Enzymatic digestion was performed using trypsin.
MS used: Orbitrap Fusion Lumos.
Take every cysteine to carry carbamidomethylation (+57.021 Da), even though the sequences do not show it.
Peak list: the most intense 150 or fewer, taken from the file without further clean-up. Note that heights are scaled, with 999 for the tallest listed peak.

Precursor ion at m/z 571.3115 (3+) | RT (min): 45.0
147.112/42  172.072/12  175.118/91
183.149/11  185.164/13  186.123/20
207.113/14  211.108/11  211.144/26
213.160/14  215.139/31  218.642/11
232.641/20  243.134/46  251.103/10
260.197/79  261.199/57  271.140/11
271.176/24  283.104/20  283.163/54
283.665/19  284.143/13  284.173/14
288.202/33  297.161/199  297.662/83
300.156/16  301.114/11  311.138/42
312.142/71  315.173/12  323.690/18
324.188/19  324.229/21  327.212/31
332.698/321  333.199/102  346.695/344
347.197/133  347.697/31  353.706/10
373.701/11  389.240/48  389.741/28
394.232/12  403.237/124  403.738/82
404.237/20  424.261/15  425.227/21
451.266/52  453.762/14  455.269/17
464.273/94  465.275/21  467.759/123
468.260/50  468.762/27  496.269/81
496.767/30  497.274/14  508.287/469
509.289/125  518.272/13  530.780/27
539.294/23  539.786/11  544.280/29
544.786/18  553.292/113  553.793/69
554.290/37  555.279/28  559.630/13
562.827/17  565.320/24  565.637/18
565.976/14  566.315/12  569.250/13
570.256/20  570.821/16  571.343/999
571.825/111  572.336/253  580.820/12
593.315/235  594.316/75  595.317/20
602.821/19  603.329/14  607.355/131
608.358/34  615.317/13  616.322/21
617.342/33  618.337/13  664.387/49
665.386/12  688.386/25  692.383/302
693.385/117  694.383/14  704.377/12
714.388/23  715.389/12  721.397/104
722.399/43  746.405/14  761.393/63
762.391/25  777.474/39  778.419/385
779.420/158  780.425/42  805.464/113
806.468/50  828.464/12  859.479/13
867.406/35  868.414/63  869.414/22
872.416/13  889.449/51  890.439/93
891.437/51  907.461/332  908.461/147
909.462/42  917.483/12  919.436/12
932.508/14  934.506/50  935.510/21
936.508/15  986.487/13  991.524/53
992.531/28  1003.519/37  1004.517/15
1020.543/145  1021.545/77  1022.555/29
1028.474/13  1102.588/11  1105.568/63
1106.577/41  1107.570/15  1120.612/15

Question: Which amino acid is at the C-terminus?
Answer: Arginine, i.e. R.

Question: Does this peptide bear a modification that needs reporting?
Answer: No.

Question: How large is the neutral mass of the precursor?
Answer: Neutral mass = 3 × (m/z − 1.00728) = 1710.913 Da.

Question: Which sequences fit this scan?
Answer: GLRHEVLEGNVGYLR
Reliability: near certain, 99%
Other candidates: none

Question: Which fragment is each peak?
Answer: 172.072 internal GN; 175.118 y1; 185.164 internal VL-CO; 213.160 internal VL; 215.139 internal LE-CO; 232.641 b4^2; 243.134 internal LE; 271.140 internal GNV; 271.176 y2-NH3; 283.104 internal EGN-H2O; 288.202 y2; 297.161 b5^2; 297.662 b5^2 iso1; 300.156 internal LEG; 301.114 internal EGN; 327.212 b3; 346.695 b6^2; 347.197 b6^2 iso1; 347.697 b6^2 iso2; 394.232 b7-H2O^2; 403.237 b7^2; 403.738 b7^2 iso1; 404.237 b7^2 iso2; 451.266 y3; 464.273 b4; 465.275 b4 iso1; 467.759 b8^2; 468.260 b8^2 iso1; 468.762 b8^2 iso2; 496.269 b9^2; 496.767 b9^2 iso1; 508.287 y4; 509.289 y4 iso1; 544.280 b10-H2O^2; 544.786 b10-H2O^2 iso1; 553.292 b10^2; 553.793 b10^2 iso1; 554.290 b10^2 iso2; 565.320 a5; 565.637 p-NH3^3; 565.976 p-NH3^3 iso1; 566.315 p-NH3^3 iso2; 593.315 b5; 594.316 b5 iso1; 595.317 b5 iso2; 602.821 b11^2; 607.355 y5; 608.358 y5 iso1; 616.322 y11-NH3^2; 664.387 a6; 665.386 a6 iso1; 692.383 b6; 693.385 b6 iso1; 694.383 b6 iso2; 704.377 y6-NH3; 721.397 y6; 722.399 y6 iso1; 761.393 y7-NH3; 762.391 y7-NH3 iso1; 777.474 a7; 778.419 y7; 779.420 y7 iso1; 780.425 y7 iso2; 805.464 b7; 806.468 b7 iso1; 889.449 y8-H2O; 890.439 y8-NH3; 891.437 y8-NH3 iso1; 907.461 y8; 908.461 y8 iso1; 909.462 y8 iso2; 917.483 b8-NH3; 934.506 b8; 935.510 b8 iso1; 936.508 b8 iso2; 991.524 b9; 992.531 b9 iso1; 1003.519 y9-NH3; 1004.517 y9-NH3 iso1; 1020.543 y9; 1021.545 y9 iso1; 1022.555 y9 iso2; 1102.588 y10-NH3; 1105.568 b10; 1106.577 b10 iso1

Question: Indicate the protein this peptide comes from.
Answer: Retinol-binding protein 3 (RBP3, P10745), residues 120 to 134.